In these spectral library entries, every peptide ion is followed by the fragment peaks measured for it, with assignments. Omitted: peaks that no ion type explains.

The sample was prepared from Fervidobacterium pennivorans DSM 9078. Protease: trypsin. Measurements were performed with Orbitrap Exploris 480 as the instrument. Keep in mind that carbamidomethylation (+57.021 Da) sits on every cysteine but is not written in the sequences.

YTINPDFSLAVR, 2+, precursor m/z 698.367
(120.081 390) <imm. F>
(136.075 685) <imm. Y>
(175.119 335) <y1>
(237.123 261) <a2>
(247.108 176) <b2-H2O>
(265.117 199) <b2>
(360.191 84) <b3-H2O>
(452.744 106) <y8(2+)>
(692.403 290) <y6>
(807.428 171) <y7>
(904.486 999) <y8>
(1018.534 345) <y9>
(1131.616 157) <y10>
Assignment confidence: 99%